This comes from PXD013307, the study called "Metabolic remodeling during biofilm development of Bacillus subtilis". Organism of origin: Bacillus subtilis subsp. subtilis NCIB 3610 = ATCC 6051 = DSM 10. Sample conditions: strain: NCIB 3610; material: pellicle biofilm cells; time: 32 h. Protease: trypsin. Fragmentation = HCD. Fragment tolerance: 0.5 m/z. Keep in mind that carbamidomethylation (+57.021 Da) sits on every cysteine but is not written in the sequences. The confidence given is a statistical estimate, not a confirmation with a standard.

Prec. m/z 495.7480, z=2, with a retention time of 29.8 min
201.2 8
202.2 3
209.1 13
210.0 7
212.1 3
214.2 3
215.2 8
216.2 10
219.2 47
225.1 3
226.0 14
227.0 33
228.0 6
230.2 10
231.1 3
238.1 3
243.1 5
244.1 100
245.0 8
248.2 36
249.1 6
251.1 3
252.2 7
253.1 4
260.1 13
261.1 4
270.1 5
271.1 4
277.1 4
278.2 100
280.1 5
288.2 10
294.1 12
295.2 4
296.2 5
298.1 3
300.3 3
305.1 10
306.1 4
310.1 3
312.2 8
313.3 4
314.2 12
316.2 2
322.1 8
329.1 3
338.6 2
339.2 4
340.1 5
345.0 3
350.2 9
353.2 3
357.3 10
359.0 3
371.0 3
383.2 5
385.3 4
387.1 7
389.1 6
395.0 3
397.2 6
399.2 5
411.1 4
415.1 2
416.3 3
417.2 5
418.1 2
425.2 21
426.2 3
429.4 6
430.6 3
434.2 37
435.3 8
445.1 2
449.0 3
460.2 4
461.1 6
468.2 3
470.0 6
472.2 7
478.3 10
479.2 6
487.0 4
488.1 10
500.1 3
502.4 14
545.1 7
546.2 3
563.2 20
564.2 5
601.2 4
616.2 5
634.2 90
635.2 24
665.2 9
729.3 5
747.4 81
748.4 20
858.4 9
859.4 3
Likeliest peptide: DQIAEWTK [0.99]
Modified residues: none
Molecular formula: C44H67N11O15
Share of listed intensity explained: 47%
Cleavages seen: 5 of 7
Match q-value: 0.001
Source protein: Glycine betaine-binding protein OpuAC (opuAC, P46922)
Residues: 175-182
Species: Bacillus subtilis
Precursor neutral mass: 989.481 Da
Ion assignments: 216.2 [a2], 226.0 [b2-H2O], 227.0 [b2-NH3], 230.2 [y2-H2O], 244.1 [b2], 248.2 [y2], 329.1 [a3], 340.1 [b3-NH3], 357.3 [b3], 411.1 [b4-NH3], 434.2 [y3], 435.3 [y3 13C], 563.2 [y4], 564.2 [y4 13C], 634.2 [y5], 635.2 [y5 13C], 747.4 [y6], 748.4 [y6 13C], 858.4 [y7-NH3], 859.4 [y7-NH3 13C]